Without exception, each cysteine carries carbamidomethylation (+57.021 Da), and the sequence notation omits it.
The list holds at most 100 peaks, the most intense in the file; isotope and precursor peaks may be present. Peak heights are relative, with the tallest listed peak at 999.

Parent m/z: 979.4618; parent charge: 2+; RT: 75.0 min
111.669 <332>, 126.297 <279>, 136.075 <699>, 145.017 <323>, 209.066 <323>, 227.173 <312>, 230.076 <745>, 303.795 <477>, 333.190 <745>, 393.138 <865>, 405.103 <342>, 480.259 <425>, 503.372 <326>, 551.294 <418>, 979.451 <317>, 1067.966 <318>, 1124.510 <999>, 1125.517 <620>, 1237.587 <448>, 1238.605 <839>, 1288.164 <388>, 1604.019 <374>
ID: NDYTNLLSDEEIAFWK, probable, 90%
PTMs: none; Molecular formula: C89H128N20O30; Monoisotopic mass: 1956.9105 Da; Error: -0.8 ppm; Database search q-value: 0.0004; Protein match: Uncharacterized protein LOC116290940 isoform X2 (LOC116290940, A0A6P8HMQ2); Protein positions: 120-135; Neutral mass: 1956.909 Da
Peak annotations: 333.190 (y2) | 480.259 (y3) | 551.294 (y4) | 1124.510 (y9) | 230.076 (b2) | 393.138 (b3) | 979.451 (prec++) | 227.173 (int LL) | 136.075 (immonium Y) | 1125.517 (y9 isotope)

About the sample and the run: Organism(s): Actinia fragacea. The sample: extract: SDT buffer protein extract, trypsin digest. Digestion was done with trypsin. Spectra from Q Exactive HF.